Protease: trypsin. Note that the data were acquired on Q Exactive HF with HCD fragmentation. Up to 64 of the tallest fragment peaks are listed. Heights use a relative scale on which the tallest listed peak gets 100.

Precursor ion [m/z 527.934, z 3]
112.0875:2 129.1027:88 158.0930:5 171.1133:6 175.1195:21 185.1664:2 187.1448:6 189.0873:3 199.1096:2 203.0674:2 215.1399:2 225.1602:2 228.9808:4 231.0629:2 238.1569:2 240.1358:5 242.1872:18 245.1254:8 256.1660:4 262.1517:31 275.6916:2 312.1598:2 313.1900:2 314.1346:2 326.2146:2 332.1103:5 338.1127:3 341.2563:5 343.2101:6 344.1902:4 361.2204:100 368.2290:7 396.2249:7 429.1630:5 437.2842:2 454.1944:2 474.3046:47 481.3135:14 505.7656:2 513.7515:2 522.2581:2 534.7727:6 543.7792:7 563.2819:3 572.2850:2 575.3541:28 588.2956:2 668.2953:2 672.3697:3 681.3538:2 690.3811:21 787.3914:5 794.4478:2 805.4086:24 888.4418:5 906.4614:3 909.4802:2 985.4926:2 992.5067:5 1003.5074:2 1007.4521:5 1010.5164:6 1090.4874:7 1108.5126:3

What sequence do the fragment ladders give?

At charge 3+, a precursor m/z of 527.934 gives a neutral mass of 1580.780 Da.

The y ladder begins at 19.018 (water plus a proton) and is read from the C-terminus:
y1 175.1195: +156.1017 = R
y2 262.1517: +87.0322 = S
y3 361.2204: +99.0687 = V
y4 474.3046: +113.0842 = L/I
y5 575.3541: +101.0495 = T
y6 690.3811: +115.0270 = D
y7 805.4086: +115.0275 = D
y8 906.4614: +101.0528 = T
y9 1003.5074: +97.0460 = P
Remainder from the last y ion to MH+: 578.28 = unidentified residues

b ions read from the N-terminal end; the starting point is a proton (1.007):
b2 242.1872: +241.1799 = possibly K + L/I
b3 341.2563: +99.0691 = V
b? 1007.4521: +666.1958 = unidentified residues

Across the two ladders, b 341.2563 to the complement of y 1003.5074: 238.03 = unidentified residues

What the steps support is (241.1799 Da)V(238.03 Da)PTDDTLVSR; they leave the rest open. L = Leu or Ile.

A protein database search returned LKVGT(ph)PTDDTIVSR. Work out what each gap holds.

The gap of 241.1799 is LK, calculated 241.179.
The gap of 238.03 is GT(ph), calculated 238.035.
Total: 1580.781 Da calculated, 1580.780 Da from the precursor.

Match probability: 95%
Peak assignments: 112.09 Imm-R-17; 158.09 y(1)-17; 171.11 internal PT-28; 175.12 y(1); 187.14 internal TI-28; 199.11 internal PT; 203.07 internal DD-28; 215.14 internal TI; 225.16 b(2)-17; 231.06 internal DD; 242.19 b(2); 245.13 y(2)-17; 262.15 y(2); 314.13 internal PTD; 332.11 internal TDD; 338.11 internal VGT(ph); 341.26 b(3); 343.21 y(3)-18; 344.19 y(3)-17; 361.22 y(3); 429.16 internal PTDD; 474.30 y(4); 481.31 b(5)-98; 505.77 b(10)-98^2; 522.26 precursor-17^3; 543.78 y(10)-98^2; 572.29 y(11)-98^2; 575.35 y(5); 672.37 y(6)-18; 690.38 y(6); 787.39 y(7)-18; 794.45 b(8)-98; 805.41 y(7); 888.44 y(8)-18; 906.46 y(8); 909.48 b(9)-98; 985.49 y(9)-18; 1003.51 y(9); 1007.45 b(9); 1010.52 b(10)-98; 1090.49 b(10)-18